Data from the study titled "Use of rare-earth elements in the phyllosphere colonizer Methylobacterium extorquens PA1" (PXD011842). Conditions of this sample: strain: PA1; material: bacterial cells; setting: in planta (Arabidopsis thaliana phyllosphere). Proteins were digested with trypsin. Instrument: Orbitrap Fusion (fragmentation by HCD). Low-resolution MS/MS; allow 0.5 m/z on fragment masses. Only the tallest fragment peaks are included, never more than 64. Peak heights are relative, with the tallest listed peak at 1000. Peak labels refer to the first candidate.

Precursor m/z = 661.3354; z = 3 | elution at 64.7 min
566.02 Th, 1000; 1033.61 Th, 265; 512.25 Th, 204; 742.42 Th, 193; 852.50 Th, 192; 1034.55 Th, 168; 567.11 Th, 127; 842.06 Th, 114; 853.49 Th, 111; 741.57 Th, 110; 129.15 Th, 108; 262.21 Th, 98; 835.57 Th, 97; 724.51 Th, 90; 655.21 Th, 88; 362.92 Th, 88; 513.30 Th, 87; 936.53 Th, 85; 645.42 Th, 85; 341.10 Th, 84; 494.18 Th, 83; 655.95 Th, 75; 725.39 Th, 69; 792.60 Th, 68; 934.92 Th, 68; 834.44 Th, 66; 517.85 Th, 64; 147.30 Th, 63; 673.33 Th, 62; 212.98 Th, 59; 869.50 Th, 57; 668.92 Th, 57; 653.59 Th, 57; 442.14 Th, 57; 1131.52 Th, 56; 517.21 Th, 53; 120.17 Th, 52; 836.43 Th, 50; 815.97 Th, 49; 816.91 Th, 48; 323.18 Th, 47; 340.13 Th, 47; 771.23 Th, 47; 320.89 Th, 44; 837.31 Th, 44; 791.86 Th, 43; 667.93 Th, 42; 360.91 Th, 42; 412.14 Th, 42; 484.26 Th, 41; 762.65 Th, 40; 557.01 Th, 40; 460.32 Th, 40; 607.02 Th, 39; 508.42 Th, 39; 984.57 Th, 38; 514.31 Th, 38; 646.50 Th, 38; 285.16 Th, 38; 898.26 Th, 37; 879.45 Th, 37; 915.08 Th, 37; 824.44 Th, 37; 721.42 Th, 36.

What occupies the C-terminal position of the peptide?
K = lysine.

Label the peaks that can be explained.
- 566.02: y_11 2+
- 1033.61: y_10
- 512.25: b_5
- 852.50: b_8
- 1034.55: y_10 13C
- 853.49: b_8 13C
- 129.15: y_1-H2O
- 262.21: y_2
- 724.51: b_7
- 362.92: b_7 2+
- 513.30: b_5 13C
- 936.53: y_9
- 645.42: y_6
- 792.60: y_7
- 834.44: b_8-H2O
- 147.30: y_1
- 120.17: immonium F
- 460.32: y_4
- 646.50: y_6 13C
- 879.45: y_8
- 824.44: a_8

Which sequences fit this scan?
TPIEAPDQPPGSFANVVDK (99%)

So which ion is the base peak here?
m/z 566.02 is assigned as y_11 2+, that is, the last 11 residues (PPGSFANVVDK), charge 2+.

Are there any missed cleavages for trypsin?
Zero missed sites.

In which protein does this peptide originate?
Probable periplasmic serine endoprotease DegP-like (TK0001_1702, A0A2N9ALS7), residues 43 to 61; number of other genes with the same peptide: 1.

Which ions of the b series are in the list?
b5, b7 and b8.